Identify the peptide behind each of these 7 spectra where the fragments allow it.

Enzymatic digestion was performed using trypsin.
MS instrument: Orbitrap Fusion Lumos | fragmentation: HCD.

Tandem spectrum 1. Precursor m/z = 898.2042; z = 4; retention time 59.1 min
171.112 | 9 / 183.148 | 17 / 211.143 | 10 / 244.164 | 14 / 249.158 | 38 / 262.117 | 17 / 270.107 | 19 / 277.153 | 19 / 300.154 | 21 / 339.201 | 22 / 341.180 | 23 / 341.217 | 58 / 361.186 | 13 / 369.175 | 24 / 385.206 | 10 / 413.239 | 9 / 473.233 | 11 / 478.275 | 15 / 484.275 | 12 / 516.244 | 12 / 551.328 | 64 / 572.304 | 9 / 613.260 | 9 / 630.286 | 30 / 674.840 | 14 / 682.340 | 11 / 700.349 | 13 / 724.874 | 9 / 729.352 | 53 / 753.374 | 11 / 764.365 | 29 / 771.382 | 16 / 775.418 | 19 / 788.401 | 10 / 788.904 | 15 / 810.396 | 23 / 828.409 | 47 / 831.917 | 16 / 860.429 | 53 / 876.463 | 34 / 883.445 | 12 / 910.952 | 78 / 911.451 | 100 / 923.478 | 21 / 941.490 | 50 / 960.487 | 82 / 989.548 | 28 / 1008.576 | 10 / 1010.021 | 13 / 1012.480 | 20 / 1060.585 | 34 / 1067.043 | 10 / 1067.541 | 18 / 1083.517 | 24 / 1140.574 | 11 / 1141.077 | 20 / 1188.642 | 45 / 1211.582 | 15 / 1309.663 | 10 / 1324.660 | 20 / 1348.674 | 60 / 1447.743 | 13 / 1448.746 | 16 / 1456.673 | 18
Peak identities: [(551.328, "y5"), (775.418, "y7"), (876.463, "y8"), (989.548, "y9"), (1060.585, "y10"), (1188.642, "y12"), (1348.674, "y13"), (674.840, "y13++"), (1447.743, "y14"), (788.401, "y16++"), (831.917, "y17++"), (860.429, "y18++"), (910.952, "y19++"), (960.487, "y20++"), (1010.021, "y21++"), (1067.043, "y22++"), (1140.574, "y23++"), (1324.660, "y27++"), (883.445, "y27+++"), (171.112, "b2"), (300.154, "b3"), (413.239, "b4"), (484.275, "b5"), (700.349, "b7"), (771.382, "b8"), (828.409, "b9"), (941.490, "b10"), (1309.663, "b14"), (682.340, "b7-H2O"), (753.374, "b8-H2O"), (810.396, "b9-H2O"), (923.478, "b10-H2O"), (183.148, "internal IP-CO"), (211.143, "internal IP"), (262.117, "internal FN"), (270.107, "internal PDG"), (339.201, "internal AGIP"), (361.186, "internal VFN"), (369.175, "internal PDGV"), (385.206, "internal AELA"), (516.244, "internal PDGVF"), (630.286, "internal PDGVFN"), (788.904, "y16++ isotope"), (911.451, "y19++ isotope"), (1067.541, "y22++ isotope"), (1141.077, "y23++ isotope"), (1448.746, "y14 isotope")]
Best candidate: VAELASEAGIPDGVFNVVTGSGAVC[Carbamidomethyl]GAALTSHPHVAK via the M+1 peak
Estimated probability: 0.99
Close rivals: none in contention
Elemental formula: C156H250N44O51S
Bonds covered: 24 of 36
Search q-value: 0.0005
Order taken from the database: V1-A2, S6-E7, P11-V14, G22-A23, G26-A27, S31-H32, P33-K37

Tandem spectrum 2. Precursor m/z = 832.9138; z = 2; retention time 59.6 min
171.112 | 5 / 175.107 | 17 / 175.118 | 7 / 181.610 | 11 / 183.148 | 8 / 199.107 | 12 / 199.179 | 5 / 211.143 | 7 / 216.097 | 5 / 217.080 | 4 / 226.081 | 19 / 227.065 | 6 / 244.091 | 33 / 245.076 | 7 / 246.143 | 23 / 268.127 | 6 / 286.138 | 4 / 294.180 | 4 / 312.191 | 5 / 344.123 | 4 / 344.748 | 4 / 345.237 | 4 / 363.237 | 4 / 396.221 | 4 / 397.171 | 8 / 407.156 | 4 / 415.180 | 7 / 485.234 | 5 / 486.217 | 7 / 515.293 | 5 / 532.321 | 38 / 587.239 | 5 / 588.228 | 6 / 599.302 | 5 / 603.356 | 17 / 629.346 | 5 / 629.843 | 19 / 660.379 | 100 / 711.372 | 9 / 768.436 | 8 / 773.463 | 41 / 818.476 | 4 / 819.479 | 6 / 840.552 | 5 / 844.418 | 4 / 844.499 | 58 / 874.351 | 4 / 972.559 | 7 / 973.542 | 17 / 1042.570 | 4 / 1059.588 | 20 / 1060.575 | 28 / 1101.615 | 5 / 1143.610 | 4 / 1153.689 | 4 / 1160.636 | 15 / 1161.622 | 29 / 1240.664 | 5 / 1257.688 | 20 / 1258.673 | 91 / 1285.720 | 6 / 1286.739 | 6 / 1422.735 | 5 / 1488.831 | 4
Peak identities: [(175.118, "y1"), (532.321, "y4"), (603.356, "y5"), (660.379, "y6"), (773.463, "y7"), (844.499, "y8"), (973.542, "y9"), (1060.575, "y10"), (1161.622, "y11"), (1258.673, "y12"), (629.843, "y12++"), (711.372, "y13++"), (244.091, "b2"), (407.156, "b3"), (515.293, "y4-NH3"), (1042.570, "y10-H2O"), (1143.610, "y11-H2O"), (1240.664, "y12-H2O"), (226.081, "b2-H2O"), (227.065, "b2-NH3"), (587.239, "b5-H2O"), (588.228, "b5-NH3"), (874.351, "b8-H2O"), (216.097, "a2"), (171.112, "internal IG"), (183.148, "internal PL-CO"), (199.107, "internal PT"), (211.143, "internal PL"), (217.080, "internal SQ[Deamidated]"), (268.127, "internal PTS-H2O"), (286.138, "internal PTS"), (415.180, "internal PTSQ[Deamidated]"), (486.217, "internal PTSQ[Deamidated]A"), (599.302, "internal PTSQ[Deamidated]AI")]
Best candidate: ENYPTSQ[Deamidated]AIGAPLFR
Estimated probability: 0.98
Close rivals: none in contention
Elemental formula: C75H113N19O24
Error: -4.5 ppm
Bonds covered: 11 of 14
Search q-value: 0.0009
Order taken from the database: E1-N2, P12-F14

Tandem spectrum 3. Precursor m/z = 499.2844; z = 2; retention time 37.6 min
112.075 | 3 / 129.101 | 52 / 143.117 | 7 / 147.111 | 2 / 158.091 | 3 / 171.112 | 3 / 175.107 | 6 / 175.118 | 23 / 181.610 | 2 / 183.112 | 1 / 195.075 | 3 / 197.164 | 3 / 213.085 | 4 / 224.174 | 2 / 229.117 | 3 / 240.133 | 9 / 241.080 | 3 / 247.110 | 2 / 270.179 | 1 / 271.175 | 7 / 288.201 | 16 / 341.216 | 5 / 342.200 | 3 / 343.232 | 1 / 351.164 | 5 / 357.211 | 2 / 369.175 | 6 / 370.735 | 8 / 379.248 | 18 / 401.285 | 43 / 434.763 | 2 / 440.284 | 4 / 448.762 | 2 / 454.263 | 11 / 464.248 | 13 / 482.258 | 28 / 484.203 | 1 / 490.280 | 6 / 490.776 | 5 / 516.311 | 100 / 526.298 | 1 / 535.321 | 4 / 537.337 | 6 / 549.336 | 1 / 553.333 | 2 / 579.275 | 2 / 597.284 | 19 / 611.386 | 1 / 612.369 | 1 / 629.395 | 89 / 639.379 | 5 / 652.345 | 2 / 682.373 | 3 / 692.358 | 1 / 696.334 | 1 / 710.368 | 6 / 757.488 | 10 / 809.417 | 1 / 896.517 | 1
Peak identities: [(175.118, "y1"), (288.201, "y2"), (401.285, "y3"), (516.311, "y4"), (629.395, "y5"), (757.488, "y6"), (379.248, "y6++"), (241.080, "b2"), (369.175, "b3"), (482.258, "b4"), (597.284, "b5"), (710.368, "b6"), (158.091, "y1-NH3"), (271.175, "y2-NH3"), (611.386, "y5-H2O"), (612.369, "y5-NH3"), (370.735, "y6-NH3++"), (434.763, "y7-H2O++"), (351.164, "b3-H2O"), (464.248, "b4-H2O"), (579.275, "b5-H2O"), (692.358, "b6-H2O"), (213.085, "a2"), (454.263, "a4"), (682.373, "a6"), (490.280, "prec-H2O++"), (490.776, "prec-NH3++"), (229.117, "internal LD"), (342.200, "internal LDI"), (357.211, "internal KLD")]
Best candidate: [Glu->pyro-Glu]-EEKLDILR
Estimated probability: 0.70
Close rivals: other (0.30)

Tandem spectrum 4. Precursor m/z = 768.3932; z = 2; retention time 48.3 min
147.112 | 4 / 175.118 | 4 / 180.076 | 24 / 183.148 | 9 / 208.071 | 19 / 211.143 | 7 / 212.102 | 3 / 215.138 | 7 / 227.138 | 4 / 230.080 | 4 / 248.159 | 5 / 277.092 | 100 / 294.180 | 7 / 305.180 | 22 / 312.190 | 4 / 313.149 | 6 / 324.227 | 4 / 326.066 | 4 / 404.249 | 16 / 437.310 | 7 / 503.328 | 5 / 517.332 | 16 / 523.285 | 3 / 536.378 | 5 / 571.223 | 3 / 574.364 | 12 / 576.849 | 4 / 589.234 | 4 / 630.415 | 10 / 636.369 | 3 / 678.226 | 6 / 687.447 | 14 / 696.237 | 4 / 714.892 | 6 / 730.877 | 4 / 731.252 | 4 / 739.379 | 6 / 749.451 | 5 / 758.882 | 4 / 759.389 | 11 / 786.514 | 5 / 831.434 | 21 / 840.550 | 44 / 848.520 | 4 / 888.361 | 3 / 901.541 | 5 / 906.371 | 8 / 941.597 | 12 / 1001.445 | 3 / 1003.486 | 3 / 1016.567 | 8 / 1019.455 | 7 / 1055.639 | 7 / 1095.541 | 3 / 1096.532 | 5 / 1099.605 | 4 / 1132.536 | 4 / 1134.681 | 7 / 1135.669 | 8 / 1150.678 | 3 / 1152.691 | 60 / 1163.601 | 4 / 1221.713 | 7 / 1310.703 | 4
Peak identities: [(175.118, "y1"), (503.328, "y4"), (574.364, "y5"), (687.447, "y6"), (786.514, "y7"), (901.541, "y8"), (1016.567, "y9"), (1163.601, "y10"), (1099.605, "y10-CH4SO"), (731.252, "b6-H2O"), (215.138, "a2"), (758.882, "prec-H2O++"), (759.389, "prec-H2O++ isotope")]
Best candidate: ELEM[Oxidation]DDVIASLKR via the M+1 peak
Estimated probability: 0.90
Close rivals: none in contention
Elemental formula: C64H111N17O24S
Bonds covered: 8 of 12
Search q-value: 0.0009
Order taken from the database: E1-E3, S10-K12

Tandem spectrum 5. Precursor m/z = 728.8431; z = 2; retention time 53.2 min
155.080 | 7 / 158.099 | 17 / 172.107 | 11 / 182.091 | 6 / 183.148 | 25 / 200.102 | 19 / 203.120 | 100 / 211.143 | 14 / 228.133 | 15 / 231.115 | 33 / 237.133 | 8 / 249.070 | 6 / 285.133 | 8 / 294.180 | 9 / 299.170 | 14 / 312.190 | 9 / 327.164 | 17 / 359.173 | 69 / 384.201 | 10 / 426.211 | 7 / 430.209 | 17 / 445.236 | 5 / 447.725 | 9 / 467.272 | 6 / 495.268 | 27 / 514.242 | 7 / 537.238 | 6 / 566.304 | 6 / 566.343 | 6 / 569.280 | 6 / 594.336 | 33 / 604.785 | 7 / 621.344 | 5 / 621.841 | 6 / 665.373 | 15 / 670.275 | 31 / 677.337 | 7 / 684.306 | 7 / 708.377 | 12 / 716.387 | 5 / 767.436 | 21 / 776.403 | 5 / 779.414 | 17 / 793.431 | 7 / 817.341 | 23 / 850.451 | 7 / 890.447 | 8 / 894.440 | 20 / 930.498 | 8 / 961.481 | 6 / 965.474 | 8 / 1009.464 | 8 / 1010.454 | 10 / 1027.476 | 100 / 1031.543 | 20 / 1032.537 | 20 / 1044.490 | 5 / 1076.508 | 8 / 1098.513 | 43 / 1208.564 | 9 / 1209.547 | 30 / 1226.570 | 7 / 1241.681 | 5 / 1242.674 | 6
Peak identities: [(249.070, "y2"), (670.275, "y6"), (817.341, "y7"), (1027.476, "y9"), (514.242, "y9++"), (1098.513, "y10"), (1226.570, "y11"), (231.115, "b2"), (359.173, "b3"), (430.209, "b4"), (1009.464, "y9-H2O"), (1010.454, "y9-NH3"), (1208.564, "y11-H2O"), (1209.547, "y11-NH3"), (604.785, "y11-H2O++"), (203.120, "a2"), (172.107, "internal QA-CO"), (183.148, "internal PI-CO"), (200.102, "internal QA"), (211.143, "internal PI"), (228.133, "internal VQ"), (237.133, "internal HV"), (285.133, "internal FH"), (299.170, "internal VQA"), (384.201, "internal FHV"), (495.268, "internal PIFH"), (594.336, "internal PIFHV"), (708.377, "internal PIFHVN")]
Best candidate: MVQAPIFHVNADD
Estimated probability: 0.99
Close rivals: none in contention
Elemental formula: C64H97N17O20S
Error: -6.9 ppm
Bonds covered: 6 of 12
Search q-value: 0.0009
Termini: one end was not made by the enzyme
Order taken from the database: M1-V2, P5-I6, H8-A11

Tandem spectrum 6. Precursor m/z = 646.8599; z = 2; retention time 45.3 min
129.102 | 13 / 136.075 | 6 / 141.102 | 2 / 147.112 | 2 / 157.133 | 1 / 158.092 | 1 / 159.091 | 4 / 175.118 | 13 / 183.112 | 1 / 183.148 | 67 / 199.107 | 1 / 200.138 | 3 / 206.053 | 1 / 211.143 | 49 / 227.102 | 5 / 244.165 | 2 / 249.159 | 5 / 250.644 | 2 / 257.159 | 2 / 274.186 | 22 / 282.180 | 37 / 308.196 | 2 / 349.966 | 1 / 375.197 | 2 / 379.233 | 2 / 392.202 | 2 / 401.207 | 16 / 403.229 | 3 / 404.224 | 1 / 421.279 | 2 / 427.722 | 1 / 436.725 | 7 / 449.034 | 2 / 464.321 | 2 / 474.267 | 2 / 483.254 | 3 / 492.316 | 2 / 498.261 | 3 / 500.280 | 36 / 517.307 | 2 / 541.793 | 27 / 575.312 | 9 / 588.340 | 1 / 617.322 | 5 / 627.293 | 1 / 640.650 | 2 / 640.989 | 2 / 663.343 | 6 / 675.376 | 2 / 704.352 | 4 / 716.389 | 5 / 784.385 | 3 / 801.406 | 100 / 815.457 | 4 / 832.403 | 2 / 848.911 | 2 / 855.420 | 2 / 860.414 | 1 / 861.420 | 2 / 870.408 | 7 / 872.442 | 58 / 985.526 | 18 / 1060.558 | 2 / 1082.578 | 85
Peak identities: [(175.118, "y1"), (375.197, "y3"), (474.267, "y4"), (575.312, "y5"), (704.352, "y6"), (801.406, "y7"), (401.207, "y7++"), (872.442, "y8"), (436.725, "y8++"), (985.526, "y9"), (1082.578, "y10"), (541.793, "y10++"), (211.143, "b2"), (308.196, "b3"), (421.279, "b4"), (492.316, "b5"), (158.092, "y1-NH3"), (784.385, "y7-NH3"), (392.202, "y7-H2O++"), (855.420, "y8-NH3"), (427.722, "y8-H2O++"), (183.148, "a2"), (464.321, "a5"), (199.107, "internal PE-CO"), (227.102, "internal PE"), (282.180, "internal PLA"), (379.233, "internal PLAP"), (627.293, "internal PETVAE")]
Best candidate: PIPLAPETVAER
Estimated probability: 0.99
Close rivals: none in contention
Elemental formula: C58H97N15O18
Error: -6.5 ppm
Bonds covered: 9 of 11
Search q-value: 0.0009
Termini: one end was not made by the enzyme
Order taken from the database: P1-I2, A10-E11

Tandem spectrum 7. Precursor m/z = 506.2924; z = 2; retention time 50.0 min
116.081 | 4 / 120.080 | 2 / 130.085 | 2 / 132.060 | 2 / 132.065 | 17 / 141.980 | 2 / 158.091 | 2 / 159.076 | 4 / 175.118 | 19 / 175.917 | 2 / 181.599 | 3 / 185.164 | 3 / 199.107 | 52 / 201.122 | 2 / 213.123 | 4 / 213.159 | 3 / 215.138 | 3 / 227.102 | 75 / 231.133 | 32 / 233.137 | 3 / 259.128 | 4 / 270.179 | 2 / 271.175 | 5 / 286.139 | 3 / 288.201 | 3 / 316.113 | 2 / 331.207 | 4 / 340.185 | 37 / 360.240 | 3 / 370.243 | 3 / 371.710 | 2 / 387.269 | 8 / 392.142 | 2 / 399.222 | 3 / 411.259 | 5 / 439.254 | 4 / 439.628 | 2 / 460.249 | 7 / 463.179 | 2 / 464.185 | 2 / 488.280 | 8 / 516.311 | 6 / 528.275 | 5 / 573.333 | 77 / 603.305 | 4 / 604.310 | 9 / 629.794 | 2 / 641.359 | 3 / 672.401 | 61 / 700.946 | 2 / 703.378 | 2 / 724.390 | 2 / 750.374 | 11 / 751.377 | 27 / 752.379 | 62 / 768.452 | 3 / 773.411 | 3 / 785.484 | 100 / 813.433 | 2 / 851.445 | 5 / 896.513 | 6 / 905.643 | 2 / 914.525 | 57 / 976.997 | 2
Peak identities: [(175.118, "y1"), (288.201, "y2"), (387.269, "y3"), (516.311, "y4"), (573.333, "y5"), (672.401, "y6"), (785.484, "y7"), (914.525, "y8"), (227.102, "b2"), (340.185, "b3"), (439.254, "b4"), (724.390, "b7"), (158.091, "y1-NH3"), (271.175, "y2-NH3"), (370.243, "y3-NH3"), (768.452, "y7-NH3"), (896.513, "y8-H2O"), (199.107, "a2"), (411.259, "a4"), (185.164, "internal LV-CO"), (213.159, "internal LV"), (270.179, "internal LVG"), (286.139, "internal VGE"), (399.222, "internal ELVG")]
Best candidate: PELVGEVLR
Estimated probability: 0.99
Close rivals: none in contention
Elemental formula: C45H78N12O14
Error: -5.7 ppm
Bonds covered: 8 of 8
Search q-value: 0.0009
Termini: one end was not made by the enzyme
Order taken from the database: none